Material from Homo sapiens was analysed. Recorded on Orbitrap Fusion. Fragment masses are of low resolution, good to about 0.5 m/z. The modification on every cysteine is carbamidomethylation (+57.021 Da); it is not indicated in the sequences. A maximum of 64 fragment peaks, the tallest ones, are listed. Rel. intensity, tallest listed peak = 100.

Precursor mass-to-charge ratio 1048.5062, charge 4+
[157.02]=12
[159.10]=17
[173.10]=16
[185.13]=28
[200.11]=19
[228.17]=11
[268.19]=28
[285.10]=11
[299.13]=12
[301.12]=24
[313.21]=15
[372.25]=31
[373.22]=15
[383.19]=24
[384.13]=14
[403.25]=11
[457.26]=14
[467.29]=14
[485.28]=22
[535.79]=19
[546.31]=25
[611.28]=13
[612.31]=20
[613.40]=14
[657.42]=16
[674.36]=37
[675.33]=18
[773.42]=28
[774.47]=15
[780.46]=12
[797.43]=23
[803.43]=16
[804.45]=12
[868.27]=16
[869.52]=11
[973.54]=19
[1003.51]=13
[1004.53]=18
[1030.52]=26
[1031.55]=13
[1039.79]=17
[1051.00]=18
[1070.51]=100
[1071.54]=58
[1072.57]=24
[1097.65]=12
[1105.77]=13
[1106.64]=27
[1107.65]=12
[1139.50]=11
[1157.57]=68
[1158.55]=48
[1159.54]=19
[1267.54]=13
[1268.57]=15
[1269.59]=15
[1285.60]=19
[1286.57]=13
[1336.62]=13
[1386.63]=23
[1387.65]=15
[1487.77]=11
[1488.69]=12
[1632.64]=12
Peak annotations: none made
Best candidate: no reliable match